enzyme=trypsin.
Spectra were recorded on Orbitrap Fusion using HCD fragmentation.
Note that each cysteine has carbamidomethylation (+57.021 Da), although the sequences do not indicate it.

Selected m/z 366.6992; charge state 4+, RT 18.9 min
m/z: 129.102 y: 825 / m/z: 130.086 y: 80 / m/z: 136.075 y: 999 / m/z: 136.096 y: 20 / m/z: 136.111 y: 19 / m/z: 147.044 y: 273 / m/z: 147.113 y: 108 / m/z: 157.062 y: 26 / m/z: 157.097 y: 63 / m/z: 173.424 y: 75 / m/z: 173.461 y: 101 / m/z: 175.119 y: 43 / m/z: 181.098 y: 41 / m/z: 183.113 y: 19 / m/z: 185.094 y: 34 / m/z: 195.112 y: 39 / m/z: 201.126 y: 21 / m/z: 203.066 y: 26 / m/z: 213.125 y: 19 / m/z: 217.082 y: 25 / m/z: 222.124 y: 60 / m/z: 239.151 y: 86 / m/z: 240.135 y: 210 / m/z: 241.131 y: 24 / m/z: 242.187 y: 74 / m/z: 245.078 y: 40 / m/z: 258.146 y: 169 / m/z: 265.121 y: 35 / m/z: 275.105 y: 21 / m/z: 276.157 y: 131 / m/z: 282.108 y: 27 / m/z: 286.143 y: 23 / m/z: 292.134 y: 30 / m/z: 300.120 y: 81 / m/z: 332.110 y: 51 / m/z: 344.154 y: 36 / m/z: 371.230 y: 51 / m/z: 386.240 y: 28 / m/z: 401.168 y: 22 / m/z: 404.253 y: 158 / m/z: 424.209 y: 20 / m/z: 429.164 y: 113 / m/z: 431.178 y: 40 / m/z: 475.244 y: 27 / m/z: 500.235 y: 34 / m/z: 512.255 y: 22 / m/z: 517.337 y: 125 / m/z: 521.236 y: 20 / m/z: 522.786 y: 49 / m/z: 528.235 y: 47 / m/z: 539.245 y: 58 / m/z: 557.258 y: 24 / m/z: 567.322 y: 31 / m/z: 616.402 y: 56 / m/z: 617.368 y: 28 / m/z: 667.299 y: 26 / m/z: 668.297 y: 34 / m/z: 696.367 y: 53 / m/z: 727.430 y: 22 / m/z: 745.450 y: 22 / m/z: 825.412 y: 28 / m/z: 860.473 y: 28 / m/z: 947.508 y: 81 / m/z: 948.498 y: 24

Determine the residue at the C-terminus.
K = lysine.

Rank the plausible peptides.
1. YQKPSDEVLKEK	0.99

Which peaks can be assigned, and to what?
y1 = 147.11 | y2 = 276.16 | y3 = 404.25 | y4 = 517.34 | y5 = 616.40 | y6 = 745.45 | y7 = 860.47 | y8 = 947.51 | y9²⁺ = 522.79 | b2 = 292.13 | y1-H2O = 129.10 | y1-NH3 = 130.09 | y2-H2O = 258.15 | y3-H2O = 386.24 | y6-H2O = 727.43 | b2-NH3 = 275.11 | internal-PS-CO = 157.10 | internal-PS = 185.09 | internal-SD = 203.07 | internal-DE-CO = 217.08 | internal-LK = 242.19 | internal-DE = 245.08 | internal-PSD-H2O = 282.11 | internal-PSD = 300.12 | internal-SDE = 332.11 | internal-LKE = 371.23 | internal-PSDE = 429.16 | internal-SDEV = 431.18 | internal-PSDEV = 528.24 | imm(Y) = 136.08